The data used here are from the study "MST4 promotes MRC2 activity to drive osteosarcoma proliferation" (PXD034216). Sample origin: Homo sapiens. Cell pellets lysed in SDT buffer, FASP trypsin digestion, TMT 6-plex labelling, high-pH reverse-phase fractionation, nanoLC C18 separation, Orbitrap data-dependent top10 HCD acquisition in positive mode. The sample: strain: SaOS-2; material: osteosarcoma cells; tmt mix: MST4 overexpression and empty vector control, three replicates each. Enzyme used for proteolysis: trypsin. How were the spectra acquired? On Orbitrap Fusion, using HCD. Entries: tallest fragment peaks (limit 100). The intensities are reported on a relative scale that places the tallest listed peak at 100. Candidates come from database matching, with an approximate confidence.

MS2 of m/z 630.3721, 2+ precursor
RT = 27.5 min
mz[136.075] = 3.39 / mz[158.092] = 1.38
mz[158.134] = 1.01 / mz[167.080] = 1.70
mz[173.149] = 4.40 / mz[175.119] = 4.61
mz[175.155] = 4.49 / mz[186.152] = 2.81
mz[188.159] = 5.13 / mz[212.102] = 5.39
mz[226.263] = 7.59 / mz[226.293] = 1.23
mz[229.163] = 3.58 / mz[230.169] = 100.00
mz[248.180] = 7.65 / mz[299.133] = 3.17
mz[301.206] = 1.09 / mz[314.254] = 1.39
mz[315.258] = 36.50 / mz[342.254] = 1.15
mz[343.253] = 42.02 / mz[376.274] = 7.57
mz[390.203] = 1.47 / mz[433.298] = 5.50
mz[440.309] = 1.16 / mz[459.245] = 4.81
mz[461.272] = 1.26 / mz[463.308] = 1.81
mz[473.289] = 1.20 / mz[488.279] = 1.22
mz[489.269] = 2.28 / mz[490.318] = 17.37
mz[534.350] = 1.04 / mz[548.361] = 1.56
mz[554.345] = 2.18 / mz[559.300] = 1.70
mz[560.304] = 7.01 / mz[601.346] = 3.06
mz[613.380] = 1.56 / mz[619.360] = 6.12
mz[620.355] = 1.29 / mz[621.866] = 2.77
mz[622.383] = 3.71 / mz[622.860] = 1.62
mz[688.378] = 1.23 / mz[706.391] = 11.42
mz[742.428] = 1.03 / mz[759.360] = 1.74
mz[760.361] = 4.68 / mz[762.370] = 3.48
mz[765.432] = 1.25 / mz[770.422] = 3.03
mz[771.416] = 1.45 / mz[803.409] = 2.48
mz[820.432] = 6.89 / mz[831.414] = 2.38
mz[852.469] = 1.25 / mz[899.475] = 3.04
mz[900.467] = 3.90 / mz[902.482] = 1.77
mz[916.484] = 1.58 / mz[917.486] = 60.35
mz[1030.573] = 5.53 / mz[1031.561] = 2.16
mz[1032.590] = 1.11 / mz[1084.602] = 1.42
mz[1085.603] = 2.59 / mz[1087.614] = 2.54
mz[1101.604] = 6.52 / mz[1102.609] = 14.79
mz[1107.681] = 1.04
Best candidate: [+229.1629]-LPNSEGGK[+229.1629]
Posterior probability: 99%
Modified residues: a TMT 6/10/11-plex tag on the N-terminus and a TMT 6/10/11-plex tag on K8 | Precursor mass error: +0.8 ppm | Backbone bonds with an ion: 7 of 7 | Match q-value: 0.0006 | Measured neutral mass: 1258.730 Da
Peak labels: y1 +K[+229.1629] at 376.274 | y2 +G at 433.298 | y3 +G at 490.318 | y4 +E at 619.360 | y5 +S at 706.391 | y6 +N at 820.432 | y7 +P at 917.486 | y7^2 at 459.245 | b1 +[+229.1629]-L at 343.253 | b2 +P at 440.309 | b3 +N at 554.345 | b5 +SE at 770.422 | y3-17 at 473.289 | y4-18 at 601.346 | y5-18 at 688.378 | y6-17 at 803.409 | y7-18 at 899.475 | y7-17 at 900.467 | a1 at 315.258 | a5 at 742.428 | int PN at 212.102 | int PNS at 299.133 | tag ion at 230.169